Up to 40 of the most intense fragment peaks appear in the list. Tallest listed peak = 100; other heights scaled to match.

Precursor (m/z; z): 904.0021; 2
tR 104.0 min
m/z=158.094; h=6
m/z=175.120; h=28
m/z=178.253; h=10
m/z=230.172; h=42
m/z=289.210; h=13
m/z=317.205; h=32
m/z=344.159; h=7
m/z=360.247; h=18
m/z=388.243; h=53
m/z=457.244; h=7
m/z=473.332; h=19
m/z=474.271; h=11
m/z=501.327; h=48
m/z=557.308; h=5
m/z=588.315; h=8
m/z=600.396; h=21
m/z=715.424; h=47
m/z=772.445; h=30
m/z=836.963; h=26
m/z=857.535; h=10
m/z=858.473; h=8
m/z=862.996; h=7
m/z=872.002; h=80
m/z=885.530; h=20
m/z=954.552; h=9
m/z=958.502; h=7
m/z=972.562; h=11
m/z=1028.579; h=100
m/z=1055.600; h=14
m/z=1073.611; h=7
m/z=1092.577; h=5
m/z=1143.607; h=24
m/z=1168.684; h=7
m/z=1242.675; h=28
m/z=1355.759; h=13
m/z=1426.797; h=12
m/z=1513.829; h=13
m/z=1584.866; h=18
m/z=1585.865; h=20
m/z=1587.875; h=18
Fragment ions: 175.120 y(1)+ +R; 474.271 y(4)+ +LGE; 1092.577 y(10)+; 317.205 b(1)+ +[TMT6plex]-S; 388.243 b(2)+ +A; 501.327 b(3)+ +I; 600.396 b(4)+ +V; 715.424 b(5)+ +D; 772.445 b(6)+ +G; 885.530 b(7)+ +L; 972.562 b(8)+ +S; 1073.611 b(9)+ +T; 158.094 y(1)-NH3+; 344.159 y(3)-NH3+; 457.244 y(4)-NH3+; 557.308 y(5)-CH4SO+; 858.473 y(8)-CH4SO+; 1028.579 y(10)-CH4SO+; 1143.607 y(11)-CH4SO+; 1242.675 y(12)-CH4SO+; 1355.759 y(13)-CH4SO+; 1426.797 y(14)-CH4SO+; 954.552 b(8)-H2O+; 1055.600 b(9)-H2O+; 1168.684 b(10)-H2O+; 289.210 a(1)+; 360.247 a(2)+; 473.332 a(3)+; 857.535 a(7)+; 872.002 precursor-CH4SO++; 230.172 cleaved tag
Leading candidate: [TMT6plex]-SAIVDGLSTLM[Oxidation]LGER 0.99
Chemical formula: C74[13C]4H136N19[15N]O26S | Theoretical neutral mass: 1805.9760 Da | Bonds covered: 11 of 14 | Termini: one end was not made by the enzyme | Order not shown by the fragments: L10-M11, L12-E14

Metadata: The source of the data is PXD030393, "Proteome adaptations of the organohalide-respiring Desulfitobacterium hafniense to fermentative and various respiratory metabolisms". The sample material stems from Desulfitobacterium hafniense DCB-2. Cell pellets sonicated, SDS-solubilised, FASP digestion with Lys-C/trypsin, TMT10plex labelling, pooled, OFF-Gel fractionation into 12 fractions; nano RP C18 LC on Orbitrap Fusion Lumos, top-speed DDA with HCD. Cleaved with trypsin. The mass spectrometer used was Orbitrap Fusion Lumos, with HCD as the fragmentation method.